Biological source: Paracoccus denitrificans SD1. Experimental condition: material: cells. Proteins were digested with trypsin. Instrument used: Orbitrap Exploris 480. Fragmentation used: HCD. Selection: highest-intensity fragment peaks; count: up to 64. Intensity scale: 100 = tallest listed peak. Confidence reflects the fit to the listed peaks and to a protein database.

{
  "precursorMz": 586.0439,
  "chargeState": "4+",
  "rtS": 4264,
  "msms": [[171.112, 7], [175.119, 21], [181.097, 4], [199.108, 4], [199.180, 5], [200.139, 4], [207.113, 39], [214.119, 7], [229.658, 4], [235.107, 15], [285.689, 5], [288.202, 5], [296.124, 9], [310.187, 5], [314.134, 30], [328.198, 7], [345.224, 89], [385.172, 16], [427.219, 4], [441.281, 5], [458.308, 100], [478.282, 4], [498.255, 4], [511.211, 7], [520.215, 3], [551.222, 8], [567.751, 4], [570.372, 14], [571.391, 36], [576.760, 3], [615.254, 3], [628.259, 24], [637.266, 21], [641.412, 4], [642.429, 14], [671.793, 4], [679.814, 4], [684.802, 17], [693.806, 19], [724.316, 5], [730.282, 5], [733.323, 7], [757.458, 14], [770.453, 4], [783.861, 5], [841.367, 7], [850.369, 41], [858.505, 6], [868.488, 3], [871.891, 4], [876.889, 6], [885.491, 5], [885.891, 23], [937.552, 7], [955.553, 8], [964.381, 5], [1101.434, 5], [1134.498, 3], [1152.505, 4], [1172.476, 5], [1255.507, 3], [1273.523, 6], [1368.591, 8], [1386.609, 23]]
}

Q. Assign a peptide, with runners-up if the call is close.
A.
1. AYEDGGHAYHATLPTDALLGLR - very high, 99%

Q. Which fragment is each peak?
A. int. LG (171.11), y_1 (175.12), int. PT-H2O (181.10), int. PT (199.11), a_2 (207.11), y_4++ (229.66), b_2 (235.11), y_2 (288.20), int. PTD-H2O (296.12), int. PTD (314.13), y_3-NH3 (328.20), y_3 (345.22), int. PTDA (385.17), int. LPTD (427.22), y_4-NH3 (441.28), y_4 (458.31), y_9++ (478.28), int. PTDAL (498.26), b_10++ (551.22), y_5 (571.39), b_12-H2O++ (628.26), b_12++ (637.27), y_6 (642.43), b_13-H2O++ (684.80), b_13++ (693.81), b_7 (730.28), b_14-H2O++ (733.32), y_7 (757.46), b_16-H2O++ (841.37), b_16++ (850.37), y_8 (858.51), b_17-H2O++ (876.89), b_17++ (885.89), y_9-H2O (937.55), y_9 (955.55), b_9 (964.38), b_10 (1101.43), b_11 (1172.48), b_12-H2O (1255.51), b_12 (1273.52), b_13-H2O (1368.59), b_13 (1386.61)

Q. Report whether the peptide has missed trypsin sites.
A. None.

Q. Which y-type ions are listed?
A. y1, y2, y3, y4, y5, y6, y7, y8 and y9.

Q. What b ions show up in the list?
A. b2, b7, b9, b10, b11, b12, b13, b16 and b17.